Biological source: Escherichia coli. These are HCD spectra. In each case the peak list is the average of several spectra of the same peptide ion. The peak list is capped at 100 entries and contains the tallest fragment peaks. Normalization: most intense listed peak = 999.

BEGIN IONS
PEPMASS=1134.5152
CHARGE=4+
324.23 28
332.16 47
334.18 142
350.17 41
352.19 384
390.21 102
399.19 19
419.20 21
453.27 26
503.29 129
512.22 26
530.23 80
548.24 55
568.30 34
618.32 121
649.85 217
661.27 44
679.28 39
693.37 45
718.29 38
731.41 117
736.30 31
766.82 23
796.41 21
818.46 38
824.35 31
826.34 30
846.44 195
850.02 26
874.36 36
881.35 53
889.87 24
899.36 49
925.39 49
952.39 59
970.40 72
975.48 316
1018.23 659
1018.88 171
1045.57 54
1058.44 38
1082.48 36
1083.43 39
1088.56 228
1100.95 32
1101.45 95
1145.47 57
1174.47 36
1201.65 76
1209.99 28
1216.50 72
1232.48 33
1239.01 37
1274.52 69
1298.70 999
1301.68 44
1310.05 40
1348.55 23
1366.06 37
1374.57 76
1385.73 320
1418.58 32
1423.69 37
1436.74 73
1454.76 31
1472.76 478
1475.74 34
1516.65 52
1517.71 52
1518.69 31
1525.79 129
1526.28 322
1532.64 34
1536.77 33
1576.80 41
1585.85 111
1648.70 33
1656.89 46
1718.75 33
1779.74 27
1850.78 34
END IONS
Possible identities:
  TVMSEMGYAMMGSGVASGEDRAEEAAEMAISSPLLEDIDLSGAR (confidence 99%)
Explained intensity: 60%
Species: Escherichia coli
Residues whose order the peaks leave open: T1-M3, G12-V15, A16-E24, S41-R44
Fragment matches: internal PLL (324.23), b3 (332.16), y4 (390.21), b4 (419.20), internal PLLE (453.27), y5 (503.29), b5-H2O (530.23), b5 (548.24), internal PLLED (568.30), y6 (618.32), y12^2 (649.85), b6-H2O (661.27), b6 (679.28), y13^2 (693.37), b7-H2O (718.29), y7 (731.41), b7 (736.30), y8 (846.44), b8-H2O (881.35), b8 (899.36), b9-H2O (952.39), b9 (970.40), y9 (975.48), b10-H2O (1083.43), y10 (1088.56), b22-H2O^2 (1100.95), b10 (1101.45), y11 (1201.65), b11 (1232.48), b24^2 (1239.01), b25^2 (1274.52), y12 (1298.70), b26^2 (1310.05), b27-NH3^2 (1366.06), b27^2 (1374.57), y13 (1385.73), y14-H2O (1454.76), y14 (1472.76), b15 (1532.64), y15 (1585.85), y16 (1656.89)